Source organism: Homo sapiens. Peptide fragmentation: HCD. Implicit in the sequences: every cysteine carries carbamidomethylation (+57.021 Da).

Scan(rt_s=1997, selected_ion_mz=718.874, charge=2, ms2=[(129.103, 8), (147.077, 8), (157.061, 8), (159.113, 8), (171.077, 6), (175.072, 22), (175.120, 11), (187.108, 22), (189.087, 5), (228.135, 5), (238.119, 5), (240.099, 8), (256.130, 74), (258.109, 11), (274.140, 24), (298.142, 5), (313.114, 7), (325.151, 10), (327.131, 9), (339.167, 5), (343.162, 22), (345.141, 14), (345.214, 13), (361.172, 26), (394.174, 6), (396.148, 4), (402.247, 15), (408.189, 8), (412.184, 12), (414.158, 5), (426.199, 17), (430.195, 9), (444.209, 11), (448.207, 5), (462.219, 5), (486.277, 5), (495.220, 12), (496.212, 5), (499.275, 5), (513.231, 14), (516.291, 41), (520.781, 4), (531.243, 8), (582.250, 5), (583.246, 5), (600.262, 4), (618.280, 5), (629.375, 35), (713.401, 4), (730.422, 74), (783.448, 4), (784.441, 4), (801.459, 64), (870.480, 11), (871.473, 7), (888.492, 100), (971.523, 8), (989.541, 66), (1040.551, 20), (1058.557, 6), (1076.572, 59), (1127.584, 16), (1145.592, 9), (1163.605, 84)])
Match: SSVSSTSATINGGLR
Estimated confidence: firm
PTMs: none
Formula: C57H101N19O24
Intensity explained: 77%
From protein: Villin-like protein (VILL, O15195)
Species: Homo sapiens
Neutral mass: 1435.733 Da
Residues the ladder does not order: G12-L14
Labelled peaks: {"175.120": "y1+", "402.247": "y4+", "516.291": "y5+", "629.375": "y6+", "730.422": "y7+", "801.459": "y8+", "888.492": "y9+", "989.541": "y10+", "1076.572": "y11+", "1163.605": "y12+", "175.072": "b2+", "274.140": "b3+", "361.172": "b4+", "448.207": "b5+", "713.401": "y7-NH3+", "783.448": "y8-H2O+", "870.480": "y9-H2O+", "871.473": "y9-NH3+", "971.523": "y10-H2O+", "1058.557": "y11-H2O+", "1145.592": "y12-H2O+", "157.061": "b2-H2O+", "256.130": "b3-H2O+", "343.162": "b4-H2O+", "430.195": "b5-H2O+", "531.243": "b6-H2O+", "618.280": "b7-H2O+", "147.077": "a2+", "159.113": "internal SV-CO", "171.077": "internal ST-H2O", "187.108": "internal SV", "189.087": "internal ST", "228.135": "internal IN"}